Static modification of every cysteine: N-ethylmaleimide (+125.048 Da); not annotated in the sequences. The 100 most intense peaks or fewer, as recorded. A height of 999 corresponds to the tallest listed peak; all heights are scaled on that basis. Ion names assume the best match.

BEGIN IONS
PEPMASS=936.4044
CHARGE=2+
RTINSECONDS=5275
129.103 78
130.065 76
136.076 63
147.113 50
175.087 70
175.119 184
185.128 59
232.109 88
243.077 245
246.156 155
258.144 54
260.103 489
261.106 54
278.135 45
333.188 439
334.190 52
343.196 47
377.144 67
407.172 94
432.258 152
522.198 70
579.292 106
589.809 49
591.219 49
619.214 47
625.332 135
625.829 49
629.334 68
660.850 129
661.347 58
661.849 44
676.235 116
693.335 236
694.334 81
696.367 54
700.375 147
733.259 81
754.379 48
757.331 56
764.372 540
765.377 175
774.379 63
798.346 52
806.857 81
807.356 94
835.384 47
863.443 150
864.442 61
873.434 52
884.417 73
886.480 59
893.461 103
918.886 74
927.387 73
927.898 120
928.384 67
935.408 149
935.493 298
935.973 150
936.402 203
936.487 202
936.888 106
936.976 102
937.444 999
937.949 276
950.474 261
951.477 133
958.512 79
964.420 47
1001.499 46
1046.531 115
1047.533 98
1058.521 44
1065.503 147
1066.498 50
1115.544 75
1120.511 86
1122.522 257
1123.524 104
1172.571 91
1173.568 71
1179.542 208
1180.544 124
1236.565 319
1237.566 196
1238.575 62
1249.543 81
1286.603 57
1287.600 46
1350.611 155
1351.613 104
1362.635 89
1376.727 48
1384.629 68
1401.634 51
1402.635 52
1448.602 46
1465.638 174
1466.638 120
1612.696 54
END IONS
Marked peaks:
764.372	y7+
260.103	b2+
333.188	y3+
1236.565	y13+
950.474	y9+
1122.522	y11+
693.335	y6+
1179.542	y12+
936.402	precursor++
1237.566	y13+ M+1
175.119	y1+
765.377	y7+ M+1
1465.638	y15+
246.156	y2+
1350.611	y14+
432.258	y4+
863.443	y8+
700.375	y7-CH4SO+
1065.503	y10+
951.477	y9+ M+1
1180.544	y12+ M+1
927.898	precursor-NH3++
1466.638	y15+ M+1
676.235	b6-NH3+
579.292	y5+
1351.613	y14+ M+1
1123.524	y11+ M+1
407.172	b3+
807.356	y16++ M+1
1172.571	y13-CH4SO+
232.109	a2+
733.259	b7-NH3+
806.857	y16++
694.334	y6+ M+1
1115.544	y12-CH4SO+
1173.568	y13-CH4SO+ M+1
522.198	b4+
629.334	y6-CH4SO+
377.144	internal-FDN
1238.575	y13+ M+2
864.442	y8+ M+1
886.480	y9-CH4SO+
1286.603	y14-CH4SO+
258.144	internal-SVA
261.106	b2+ M+1
1612.696	y16+
1402.635	y15-CH4SO+ M+1
798.346	y16-NH3++
334.190	y3+ M+1
1401.634	y15-CH4SO+
1066.498	y10+ M+1
619.214	b5-NH3+
1287.600	y14-CH4SO+ M+1
1001.499	y10-CH4SO+
1448.602	y15-NH3+
1058.521	y11-CH4SO+
Matches:
#1 GW(+15.99)FDNGGGDSVANM(+15.99)VSAR - 0.75

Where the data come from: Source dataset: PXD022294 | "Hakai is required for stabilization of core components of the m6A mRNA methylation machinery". Derived from Drosophila melanogaster. Sample conditions: strain: S2R+; material: cells; silac mix: Hakai knockdown (heavy) vs lacZ control knockdown (light), forward. enzyme=trypsin. Data were collected with HCD fragmentation on Q Exactive Plus.